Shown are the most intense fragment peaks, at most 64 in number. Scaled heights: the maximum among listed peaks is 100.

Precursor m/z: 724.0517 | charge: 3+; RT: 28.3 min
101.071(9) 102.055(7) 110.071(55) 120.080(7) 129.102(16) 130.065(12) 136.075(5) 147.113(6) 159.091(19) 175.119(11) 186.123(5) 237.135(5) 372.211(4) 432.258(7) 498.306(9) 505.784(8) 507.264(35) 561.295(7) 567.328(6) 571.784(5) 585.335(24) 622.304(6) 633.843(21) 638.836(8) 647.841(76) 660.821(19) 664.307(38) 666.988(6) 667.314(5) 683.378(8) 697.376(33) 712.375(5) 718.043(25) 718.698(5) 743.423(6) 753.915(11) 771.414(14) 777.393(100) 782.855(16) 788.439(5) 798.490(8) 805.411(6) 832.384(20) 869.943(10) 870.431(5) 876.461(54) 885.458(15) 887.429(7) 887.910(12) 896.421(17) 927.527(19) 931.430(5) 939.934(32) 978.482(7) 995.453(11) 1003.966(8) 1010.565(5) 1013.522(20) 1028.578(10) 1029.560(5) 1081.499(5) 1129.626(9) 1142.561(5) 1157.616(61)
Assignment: IVRGLTSAETEHVLCEVSAR
Posterior probability: 0.99
Mods: none | Chemical formula: C91H156N28O31S | Calculated mass: 2169.1212 Da | Precursor error: +5.6 ppm | Cleavages seen: 10 of 19 | Protein match: Non-specific serine/threonine protein kinase (Amuc_1769, B2UMN1) | Residues: 456-475 | Order not shown by the fragments: I1-A8, V17-A19
Peak assignments:
101.071(9)(unassigned) 102.055(7)(Imm-E) 110.071(55)(Imm-H) 120.080(7)(unassigned) 129.102(16)(unassigned) 130.065(12)(unassigned) 136.075(5)(unassigned) 147.113(6)(unassigned) 159.091(19)(unassigned) 175.119(11)(y1) 186.123(5)(unassigned) 237.135(5)(int HV) 372.211(4)(unassigned) 432.258(7)(y4) 498.306(9)(unassigned) 505.784(8)(b10-H2O 2+) 507.264(35)(y9 2+) 561.295(7)(y5) 567.328(6)(unassigned) 571.784(5)(y10 2+) 585.335(24)(unassigned) 622.304(6)(y11 2+) 633.843(21)(unassigned) 638.836(8)(b12-H2O 2+) 647.841(76)(b12 2+) 660.821(19)(unassigned) 664.307(38)(y6) 666.988(6)(unassigned) 667.314(5)(unassigned) 683.378(8)(unassigned) 697.376(33)(b13 2+) 712.375(5)(unassigned) 718.043(25)(precursor-H2O 3+) 718.698(5)(unassigned) 743.423(6)(unassigned) 753.915(11)(b14 2+) 771.414(14)(unassigned) 777.393(100)(y7) 782.855(16)(unassigned) 788.439(5)(unassigned) 798.490(8)(b8) 805.411(6)(unassigned) 832.384(20)(unassigned) 869.943(10)(b16 2+) 870.431(5)(unassigned) 876.461(54)(y8) 885.458(15)(unassigned) 887.429(7)(unassigned) 887.910(12)(unassigned) 896.421(17)(unassigned) 927.527(19)(b9) 931.430(5)(unassigned) 939.934(32)(unassigned) 978.482(7)(unassigned) 995.453(11)(unassigned) 1003.966(8)(unassigned) 1010.565(5)(b10-H2O) 1013.522(20)(y9) 1028.578(10)(b10) 1029.560(5)(unassigned) 1081.499(5)(unassigned) 1129.626(9)(a11) 1142.561(5)(y10) 1157.616(61)(b11)

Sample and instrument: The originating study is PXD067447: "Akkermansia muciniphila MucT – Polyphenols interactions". Organism of origin: Akkermansia muciniphila ATCC BAA-835. The sample: strain: MucT (ATCC BAA-835); material: cells; medium: basal medium; treatment: vehicle control; time: 21 h. Digestion protease: trypsin. Run on Orbitrap Exploris 480, fragmented with HCD.